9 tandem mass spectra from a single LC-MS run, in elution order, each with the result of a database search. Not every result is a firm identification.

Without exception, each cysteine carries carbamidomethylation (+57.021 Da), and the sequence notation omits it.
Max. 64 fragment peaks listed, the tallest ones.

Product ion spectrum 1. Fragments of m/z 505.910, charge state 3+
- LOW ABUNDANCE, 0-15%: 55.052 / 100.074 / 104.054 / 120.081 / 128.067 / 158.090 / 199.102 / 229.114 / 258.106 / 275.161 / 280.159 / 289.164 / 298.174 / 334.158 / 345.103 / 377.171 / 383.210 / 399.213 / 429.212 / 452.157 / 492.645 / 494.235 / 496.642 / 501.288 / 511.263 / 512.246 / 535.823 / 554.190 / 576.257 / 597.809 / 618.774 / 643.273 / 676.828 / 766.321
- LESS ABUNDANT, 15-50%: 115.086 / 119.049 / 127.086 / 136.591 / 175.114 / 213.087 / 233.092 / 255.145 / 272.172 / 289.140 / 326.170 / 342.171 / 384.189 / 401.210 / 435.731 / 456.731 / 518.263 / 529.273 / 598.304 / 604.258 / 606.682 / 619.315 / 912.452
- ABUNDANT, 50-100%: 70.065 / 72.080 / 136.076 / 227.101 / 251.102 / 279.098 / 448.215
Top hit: YDPEVPDK[Carbamyl]QEPR, strong
Explained peaks: 70.065 -> P immonium, 72.080 -> V immonium, 136.076 -> Y immonium, 136.591 -> y2(2+), 158.090 -> y1-NH3, 213.087 -> internal-DP, 227.101 -> internal-PE, 251.102 -> a2, 255.145 -> y2-NH3, 272.172 -> y2, 279.098 -> b2, 326.170 -> internal-PEV, 383.210 -> y3-H2O, 384.189 -> y3-NH3, 401.210 -> y3, 429.212 -> internal-K[Carbamyl]QE, 448.215 -> y7-NH3(2+), 456.731 -> y7(2+), 511.263 -> y4-H2O, 512.246 -> y4-NH3, 529.273 -> y4, 604.258 -> b5, 619.315 -> y10(2+), 676.828 -> y11(2+), 912.452 -> y7

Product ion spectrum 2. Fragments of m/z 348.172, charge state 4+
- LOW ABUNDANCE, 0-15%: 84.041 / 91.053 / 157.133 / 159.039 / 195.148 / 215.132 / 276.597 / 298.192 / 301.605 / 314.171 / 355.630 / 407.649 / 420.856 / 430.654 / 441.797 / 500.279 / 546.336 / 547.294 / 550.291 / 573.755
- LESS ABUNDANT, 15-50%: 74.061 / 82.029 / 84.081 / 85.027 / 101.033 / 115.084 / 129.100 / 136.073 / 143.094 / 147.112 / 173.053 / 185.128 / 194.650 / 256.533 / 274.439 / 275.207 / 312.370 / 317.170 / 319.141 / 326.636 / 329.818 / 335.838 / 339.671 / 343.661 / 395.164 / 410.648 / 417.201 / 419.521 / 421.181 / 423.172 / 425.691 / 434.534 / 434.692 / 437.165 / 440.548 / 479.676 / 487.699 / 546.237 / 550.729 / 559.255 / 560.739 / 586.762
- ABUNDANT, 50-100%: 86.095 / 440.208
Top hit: not identified

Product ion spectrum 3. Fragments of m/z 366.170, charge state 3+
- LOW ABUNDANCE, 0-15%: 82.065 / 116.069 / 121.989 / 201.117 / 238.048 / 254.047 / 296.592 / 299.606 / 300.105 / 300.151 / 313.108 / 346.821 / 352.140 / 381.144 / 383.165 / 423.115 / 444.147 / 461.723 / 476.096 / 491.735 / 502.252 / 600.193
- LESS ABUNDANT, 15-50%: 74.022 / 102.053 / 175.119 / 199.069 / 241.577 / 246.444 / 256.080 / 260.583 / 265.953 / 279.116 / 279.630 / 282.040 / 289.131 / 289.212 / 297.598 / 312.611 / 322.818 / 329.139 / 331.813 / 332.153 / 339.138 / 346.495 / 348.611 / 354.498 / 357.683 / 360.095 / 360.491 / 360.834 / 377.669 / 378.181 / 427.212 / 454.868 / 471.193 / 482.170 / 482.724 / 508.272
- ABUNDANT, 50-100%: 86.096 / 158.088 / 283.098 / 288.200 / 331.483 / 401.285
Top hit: NEVEADLIR with a calcium ion in place of two protons (+37.947 Da) (unlocalised), strong
Explained peaks: 86.096 -> L/I immonium, 175.119 -> y1, 288.200 -> y2, 360.491 -> prec-NH3(3+), 377.669 -> y6(2+), 401.285 -> y3, 427.212 -> y7(2+), 482.724 -> y8-H2O(2+), 491.735 -> y8(2+)

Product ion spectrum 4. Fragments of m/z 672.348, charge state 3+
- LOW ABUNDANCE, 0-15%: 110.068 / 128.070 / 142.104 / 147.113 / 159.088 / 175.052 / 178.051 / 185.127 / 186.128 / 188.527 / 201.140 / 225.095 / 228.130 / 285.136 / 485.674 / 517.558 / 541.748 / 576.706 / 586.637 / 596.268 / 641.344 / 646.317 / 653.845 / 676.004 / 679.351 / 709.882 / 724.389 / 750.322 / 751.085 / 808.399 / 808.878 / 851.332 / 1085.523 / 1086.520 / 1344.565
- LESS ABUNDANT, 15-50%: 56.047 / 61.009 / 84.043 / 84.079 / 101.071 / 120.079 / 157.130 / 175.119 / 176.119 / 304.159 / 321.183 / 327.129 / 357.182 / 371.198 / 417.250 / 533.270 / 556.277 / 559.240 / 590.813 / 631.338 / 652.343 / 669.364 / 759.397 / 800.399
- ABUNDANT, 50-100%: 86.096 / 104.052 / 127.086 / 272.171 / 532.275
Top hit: LAQNELMLDGK[Carbamyl]QVDLER, strong
Explained peaks: 84.043 -> E-H2O immonium, 86.096 -> L/I immonium, 101.071 -> Q immonium, 104.052 -> M immonium, 175.119 -> y1, 185.127 -> b2, 304.159 -> y2, 371.198 -> y6-H2O(2+), 417.250 -> y3, 532.275 -> y4, 556.277 -> b5, 631.338 -> y5, 652.343 -> b6-NH3, 669.364 -> b6, 759.397 -> y6, 800.399 -> b7, 1085.523 -> b10, 1086.520 -> b10+i

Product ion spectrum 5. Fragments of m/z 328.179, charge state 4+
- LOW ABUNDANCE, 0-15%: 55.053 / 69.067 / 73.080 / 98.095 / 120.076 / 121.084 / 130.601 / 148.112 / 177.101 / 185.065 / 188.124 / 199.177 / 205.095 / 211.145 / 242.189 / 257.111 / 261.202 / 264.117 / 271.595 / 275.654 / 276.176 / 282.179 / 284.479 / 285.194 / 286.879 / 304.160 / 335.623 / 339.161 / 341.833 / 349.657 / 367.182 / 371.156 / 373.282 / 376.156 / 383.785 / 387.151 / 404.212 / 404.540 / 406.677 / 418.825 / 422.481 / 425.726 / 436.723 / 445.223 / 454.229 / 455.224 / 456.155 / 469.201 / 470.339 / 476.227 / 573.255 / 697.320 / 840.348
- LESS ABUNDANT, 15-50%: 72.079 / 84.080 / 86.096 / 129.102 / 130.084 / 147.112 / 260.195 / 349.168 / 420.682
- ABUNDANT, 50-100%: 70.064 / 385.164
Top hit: VGFVGGVDAPLIK + a calcium ion in place of two protons (+37.947 Da) (site open), strong
Explained peaks: 70.064 -> P immonium, 72.079 -> V immonium, 84.080 -> K-NH3 immonium, 86.096 -> L/I immonium, 129.102 -> a2, 130.084 -> y1-NH3, 130.601 -> y2(2+), 147.112 -> y1, 177.101 -> internal-GF-CO, 205.095 -> internal-GF, 260.195 -> y2, 276.176 -> a3, 282.179 -> internal-APL, 304.160 -> b3, 339.161 -> y6-NH3(2+), 373.282 -> y3, 425.726 -> y8(2+), 445.223 -> y9-H2O(2+), 454.229 -> y9(2+), 470.339 -> y4, 840.348 -> b9

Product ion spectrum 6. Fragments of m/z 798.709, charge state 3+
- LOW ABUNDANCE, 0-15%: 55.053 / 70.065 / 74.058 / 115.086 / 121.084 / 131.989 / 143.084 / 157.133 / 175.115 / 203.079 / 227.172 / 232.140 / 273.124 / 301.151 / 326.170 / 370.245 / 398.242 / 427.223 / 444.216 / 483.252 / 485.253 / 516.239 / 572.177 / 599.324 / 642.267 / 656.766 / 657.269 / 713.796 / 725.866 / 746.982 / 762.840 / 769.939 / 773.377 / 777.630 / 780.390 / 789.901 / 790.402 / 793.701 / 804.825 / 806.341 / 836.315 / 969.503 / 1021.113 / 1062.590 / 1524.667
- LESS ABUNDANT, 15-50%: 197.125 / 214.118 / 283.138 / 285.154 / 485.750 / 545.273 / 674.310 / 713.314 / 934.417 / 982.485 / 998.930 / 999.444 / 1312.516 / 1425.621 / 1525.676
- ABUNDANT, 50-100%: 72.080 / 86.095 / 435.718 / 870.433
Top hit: AAAAIEAGDFDEEIVPVETPDGR with a sodium ion in place of a proton (+21.982 Da) (unlocalised), strong
Explained peaks: 70.065 -> P immonium, 72.080 -> V immonium, 86.095 -> L/I immonium, 115.086 -> a2, 143.084 -> b2, 214.118 -> b3, 232.140 -> y2, 285.154 -> b4, 326.170 -> internal-PVE, 370.245 -> a5, 398.242 -> b5, 435.718 -> y8(2+), 444.216 -> y4, 485.253 -> y9(2+), 545.273 -> y5, 674.310 -> y6, 773.377 -> y7, 870.433 -> y8, 934.417 -> y17(2+), 969.503 -> y9, 998.930 -> y18(2+), 1312.516 -> b13, 1425.621 -> b14, 1524.667 -> b15, 1525.676 -> b15+i

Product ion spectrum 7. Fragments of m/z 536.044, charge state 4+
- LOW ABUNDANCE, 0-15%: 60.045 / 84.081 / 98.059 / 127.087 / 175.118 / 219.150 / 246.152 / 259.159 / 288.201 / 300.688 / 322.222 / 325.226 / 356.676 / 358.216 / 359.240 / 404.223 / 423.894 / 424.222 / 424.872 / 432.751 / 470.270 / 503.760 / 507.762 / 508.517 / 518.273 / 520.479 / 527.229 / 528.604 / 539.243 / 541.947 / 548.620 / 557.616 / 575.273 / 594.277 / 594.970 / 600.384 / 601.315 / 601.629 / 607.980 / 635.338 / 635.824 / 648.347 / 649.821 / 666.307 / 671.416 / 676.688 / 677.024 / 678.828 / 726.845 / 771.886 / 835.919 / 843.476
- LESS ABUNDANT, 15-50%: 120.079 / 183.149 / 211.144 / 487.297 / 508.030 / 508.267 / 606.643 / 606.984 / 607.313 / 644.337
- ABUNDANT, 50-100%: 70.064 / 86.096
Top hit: LPIFSGSGLPHNDLALQIAR and a sodium ion in place of a proton (+21.982 Da), position not fixed by the fragments, strong
Explained peaks: 60.045 -> S immonium, 70.064 -> P immonium, 86.096 -> L/I immonium, 120.079 -> F immonium, 175.118 -> y1, 183.149 -> a2, 211.144 -> b2, 246.152 -> y2, 300.688 -> y5(2+), 359.240 -> y3, 423.894 -> y11(3+), 470.270 -> y4-NH3, 487.297 -> y4, 518.273 -> y9(2+), 528.604 -> y15(3+), 557.616 -> y16(3+), 600.384 -> y5, 606.643 -> y17(3+), 635.338 -> y11(2+), 644.337 -> y18(3+), 671.416 -> y6, 676.688 -> y19(3+), 677.024 -> y19(3+)+i, 835.919 -> y16(2+)

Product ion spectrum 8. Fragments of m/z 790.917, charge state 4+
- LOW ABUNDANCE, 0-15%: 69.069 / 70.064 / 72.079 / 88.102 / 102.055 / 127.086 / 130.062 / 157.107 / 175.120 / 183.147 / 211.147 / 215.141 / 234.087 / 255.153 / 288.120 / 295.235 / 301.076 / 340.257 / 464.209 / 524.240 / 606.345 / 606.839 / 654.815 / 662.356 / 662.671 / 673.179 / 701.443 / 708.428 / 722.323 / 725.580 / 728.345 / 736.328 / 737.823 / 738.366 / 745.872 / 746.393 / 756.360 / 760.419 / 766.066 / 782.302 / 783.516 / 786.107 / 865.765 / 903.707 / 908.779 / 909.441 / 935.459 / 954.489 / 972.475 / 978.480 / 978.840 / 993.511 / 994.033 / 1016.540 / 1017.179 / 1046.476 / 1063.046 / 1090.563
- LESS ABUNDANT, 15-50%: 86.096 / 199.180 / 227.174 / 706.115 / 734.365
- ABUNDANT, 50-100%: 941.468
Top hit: ILLPETWQGHPLGLDYDQ[Deamidated]ERPQIATLR, weak; alternatively ILLPETWQGHPLGLDYDQERPQ[Deamidated]IATLR, very weak
Same sequence; the site is what is uncertain.
Explained peaks, assuming the first: 70.064 -> P immonium, 86.096 -> L/I immonium, 102.055 -> E immonium, 157.107 -> y1-H2O, 175.120 -> y1, 199.180 -> a2, 227.174 -> b2, 340.257 -> b3, 606.839 -> y10(2+), 662.671 -> y17(3+), 701.443 -> y6, 734.365 -> y25(4+), 745.872 -> y12(2+), 865.765 -> y22(3+), 908.779 -> y23(3+), 978.840 -> y25(3+), 993.511 -> y17(2+), 1016.540 -> y26(3+), 1090.563 -> y19(2+)

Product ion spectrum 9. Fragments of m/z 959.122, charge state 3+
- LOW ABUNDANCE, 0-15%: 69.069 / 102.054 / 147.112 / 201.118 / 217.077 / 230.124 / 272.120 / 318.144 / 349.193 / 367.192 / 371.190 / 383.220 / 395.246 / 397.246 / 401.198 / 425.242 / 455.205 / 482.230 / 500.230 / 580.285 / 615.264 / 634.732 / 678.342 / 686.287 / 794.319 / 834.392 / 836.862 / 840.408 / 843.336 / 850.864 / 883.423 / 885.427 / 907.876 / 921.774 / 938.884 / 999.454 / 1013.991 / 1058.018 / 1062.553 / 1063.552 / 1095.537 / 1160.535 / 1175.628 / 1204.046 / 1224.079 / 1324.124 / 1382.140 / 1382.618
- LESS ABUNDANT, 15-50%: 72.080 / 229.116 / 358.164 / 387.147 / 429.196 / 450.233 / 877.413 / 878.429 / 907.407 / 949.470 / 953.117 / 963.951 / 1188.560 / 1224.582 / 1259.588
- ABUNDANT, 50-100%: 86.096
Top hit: IDEAADAYEELLESIILAAEVETAMK with a calcium ion in place of two protons (+37.947 Da) (unlocalised), strong
Explained peaks: 72.080 -> V immonium, 86.096 -> L/I immonium, 102.054 -> E immonium, 147.112 -> y1, 229.116 -> b2, 349.193 -> y3, 358.164 -> b3, 371.190 -> internal-AAEV, 387.147 -> internal-DEAA, 429.196 -> b4, 450.233 -> y4, 482.230 -> b5-H2O, 500.230 -> b5, 615.264 -> b6, 678.342 -> y6, 686.287 -> b7, 878.429 -> y8, 949.470 -> y9, 953.117 -> prec-H2O(3+), 1013.991 -> y18(2+), 1062.553 -> y10, 1095.537 -> y19(2+), 1175.628 -> y11, 1188.560 -> y21(2+), 1224.079 -> y22(2+), 1224.582 -> y22(2+)+i, 1259.588 -> y23(2+), 1324.124 -> y24(2+)

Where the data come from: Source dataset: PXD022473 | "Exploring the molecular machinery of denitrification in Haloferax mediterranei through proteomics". The sample under study is from Haloferax mediterranei ATCC 33500. The study characterises the membrane proteome of the haloarchaeon Haloferax mediterranei grown anaerobically with nitrate (denitrifying conditions). Membranes were solubilised with Triton X-100 into micelles, which were enriched for denitrification enzymes by two anion-exchange chromatography steps, and the crude extract and eluates were analysed by LC-MS/MS. Cleaved with trypsin. Fragmentation method: CID.